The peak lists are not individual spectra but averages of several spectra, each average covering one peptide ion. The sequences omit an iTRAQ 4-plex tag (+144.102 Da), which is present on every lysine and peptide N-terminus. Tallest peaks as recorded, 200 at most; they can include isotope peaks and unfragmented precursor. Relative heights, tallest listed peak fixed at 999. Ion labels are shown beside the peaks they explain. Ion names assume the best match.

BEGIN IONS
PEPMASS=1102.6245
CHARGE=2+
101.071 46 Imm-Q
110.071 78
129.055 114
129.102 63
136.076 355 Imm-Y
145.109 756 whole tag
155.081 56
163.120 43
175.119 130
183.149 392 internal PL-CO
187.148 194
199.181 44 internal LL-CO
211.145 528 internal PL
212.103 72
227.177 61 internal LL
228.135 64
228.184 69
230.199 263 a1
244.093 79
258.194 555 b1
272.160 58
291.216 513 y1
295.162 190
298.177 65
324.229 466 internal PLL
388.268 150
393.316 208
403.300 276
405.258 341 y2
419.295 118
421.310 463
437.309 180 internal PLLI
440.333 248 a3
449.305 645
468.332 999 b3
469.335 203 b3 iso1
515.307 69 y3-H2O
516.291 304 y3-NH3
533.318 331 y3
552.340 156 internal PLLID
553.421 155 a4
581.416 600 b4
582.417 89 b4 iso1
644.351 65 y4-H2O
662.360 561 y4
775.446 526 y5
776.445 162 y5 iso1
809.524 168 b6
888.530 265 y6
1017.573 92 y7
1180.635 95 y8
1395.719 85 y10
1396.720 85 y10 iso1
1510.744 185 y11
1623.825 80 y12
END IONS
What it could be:
- LPLLIDNTYEILEQNK, probability 99%
PTMs: only the fixed ones; Matched intensity: 76%; Bonds covered: 13 of 15

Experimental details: Species: Plasmodium falciparum. Frag. method: HCD.